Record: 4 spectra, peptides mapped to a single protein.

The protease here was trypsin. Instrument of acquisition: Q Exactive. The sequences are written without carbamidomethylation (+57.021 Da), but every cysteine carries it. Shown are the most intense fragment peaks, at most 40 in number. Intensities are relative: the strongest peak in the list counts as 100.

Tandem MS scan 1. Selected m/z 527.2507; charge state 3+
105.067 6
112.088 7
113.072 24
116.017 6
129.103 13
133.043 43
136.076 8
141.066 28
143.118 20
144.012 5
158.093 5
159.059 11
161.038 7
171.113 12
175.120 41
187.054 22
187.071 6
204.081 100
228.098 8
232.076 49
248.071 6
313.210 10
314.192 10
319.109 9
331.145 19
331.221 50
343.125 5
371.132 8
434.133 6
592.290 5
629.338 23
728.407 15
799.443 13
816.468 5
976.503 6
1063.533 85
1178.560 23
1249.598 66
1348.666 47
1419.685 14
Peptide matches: {"CAVADSCAVSLDRR": "99%"}
Fragment annotation:
105.067 6 ?
112.088 7 imm R-NH3
113.072 24 ?
116.017 6 ?
129.103 13 ?
133.043 43 a1
136.076 8 ?
141.066 28 ?
143.118 20 internal AV-CO
144.012 5 ?
158.093 5 y1-NH3
159.059 11 ?
161.038 7 ?
171.113 12 internal AV
175.120 41 y1
187.054 22 ?
187.071 6 internal AD
204.081 100 a2
228.098 8 ?
232.076 49 b2
248.071 6 internal SC
313.210 10 y2-H2O
314.192 10 y2-NH3
319.109 9 internal SCA
331.145 19 b3
331.221 50 y2
343.125 5 ?
371.132 8 ?
434.133 6 internal ADSC
592.290 5 ?
629.338 23 y5-NH3
728.407 15 y6-NH3
799.443 13 y7-NH3
816.468 5 y7
976.503 6 y8
1063.533 85 y9
1178.560 23 y10
1249.598 66 y11
1348.666 47 y12
1419.685 14 ?

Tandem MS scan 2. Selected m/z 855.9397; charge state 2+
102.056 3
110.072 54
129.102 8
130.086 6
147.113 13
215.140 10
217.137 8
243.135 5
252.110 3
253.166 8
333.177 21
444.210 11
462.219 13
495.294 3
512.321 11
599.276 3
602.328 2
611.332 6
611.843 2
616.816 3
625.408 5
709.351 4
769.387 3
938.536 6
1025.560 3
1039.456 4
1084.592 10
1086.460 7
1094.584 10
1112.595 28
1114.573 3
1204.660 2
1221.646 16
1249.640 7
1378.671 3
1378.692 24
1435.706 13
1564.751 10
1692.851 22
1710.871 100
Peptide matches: {"EIIRLPSESSHEGEK": "99%"}
Fragment annotation:
102.056 3 a1
110.072 54 imm H
129.102 8 y1-H2O
130.086 6 y1-NH3
147.113 13 y1
215.140 10 a2
217.137 8 ?
243.135 5 b2
252.110 3 ?
253.166 8 ?
333.177 21 y3
444.210 11 y4-H2O
462.219 13 y4
495.294 3 b4-NH3
512.321 11 b4
599.276 3 y5
602.328 2 ?
611.332 6 ?
611.843 2 ?
616.816 3 b11-NH3²⁺
625.408 5 b5
709.351 4 b13-H2O²⁺
769.387 3 ?
938.536 6 b8
1025.560 3 b9
1039.456 4 ?
1084.592 10 a10
1086.460 7 y10
1094.584 10 b10-H2O
1112.595 28 b10
1114.573 3 ?
1204.660 2 ?
1221.646 16 ?
1249.640 7 b11
1378.671 3 ?
1378.692 24 b12
1435.706 13 b13
1564.751 10 b14
1692.851 22 ?
1710.871 100 p

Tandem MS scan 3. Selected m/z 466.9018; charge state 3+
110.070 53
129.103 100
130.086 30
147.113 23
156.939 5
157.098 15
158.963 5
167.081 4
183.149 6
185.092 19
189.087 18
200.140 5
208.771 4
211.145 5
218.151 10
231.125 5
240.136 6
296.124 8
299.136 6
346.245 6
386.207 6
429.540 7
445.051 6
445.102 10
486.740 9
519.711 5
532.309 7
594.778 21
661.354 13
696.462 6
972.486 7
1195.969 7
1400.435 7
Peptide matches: {"LPSESSHEGEKAK": "99%"}
Fragment annotation:
110.070 53 imm H
129.103 100 y1-H2O
130.086 30 y1-NH3
147.113 23 y1
156.939 5 ?
157.098 15 internal PS-CO
158.963 5 ?
167.081 4 internal PS-H2O
183.149 6 a2
185.092 19 internal PS
189.087 18 ?
200.140 5 y2-H2O
208.771 4 ?
211.145 5 b2
218.151 10 y2
231.125 5 ?
240.136 6 ?
296.124 8 ?
299.136 6 ?
346.245 6 y3
386.207 6 internal GEKA
429.540 7 ?
445.051 6 ?
445.102 10 ?
486.740 9 y9²⁺
519.711 5 ?
532.309 7 y5
594.778 21 y11²⁺
661.354 13 y6
696.462 6 ?
972.486 7 y9
1195.969 7 ?
1400.435 7 ?

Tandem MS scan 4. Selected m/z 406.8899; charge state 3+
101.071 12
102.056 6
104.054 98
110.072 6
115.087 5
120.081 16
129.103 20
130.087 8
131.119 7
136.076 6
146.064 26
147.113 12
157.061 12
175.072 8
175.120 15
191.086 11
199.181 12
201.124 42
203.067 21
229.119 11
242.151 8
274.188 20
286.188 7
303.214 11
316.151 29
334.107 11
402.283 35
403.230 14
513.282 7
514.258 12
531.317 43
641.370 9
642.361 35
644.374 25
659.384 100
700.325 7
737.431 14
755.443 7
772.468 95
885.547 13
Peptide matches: {"MSDILQEVRK": "99%"}
Fragment annotation:
101.071 12 imm Q
102.056 6 imm E
104.054 98 imm M
110.072 6 ?
115.087 5 ?
120.081 16 ?
129.103 20 y1-H2O
130.087 8 y1-NH3
131.119 7 ?
136.076 6 ?
146.064 26 ?
147.113 12 y1
157.061 12 ?
175.072 8 internal SD-CO
175.120 15 ?
191.086 11 a2
199.181 12 ?
201.124 42 internal DI-CO
203.067 21 internal SD
229.119 11 internal DI
242.151 8 internal LQ
274.188 20 ?
286.188 7 y2-NH3
303.214 11 y2
316.151 29 internal SDI
334.107 11 b3
402.283 35 y3
403.230 14 ?
513.282 7 internal QEVR
514.258 12 ?
531.317 43 ?
641.370 9 y5-H2O
642.361 35 y5-NH3
644.374 25 ?
659.384 100 y5
700.325 7 ?
737.431 14 ?
755.443 7 y6-NH3
772.468 95 y6
885.547 13 y7

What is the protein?
Peptidase M20 dimerisation domain-containing protein (HMPREF9195_00458, A0AA87TFN8, Treponema medium).

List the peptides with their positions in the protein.
EIIRLPSESSHEGEK (25-39), LPSESSHEGEKAK (29-41), MSDILQEVRK (221-230), CAVADSCAVSLDRR (281-294).

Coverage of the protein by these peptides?
41 of 448 residues, which is 9%.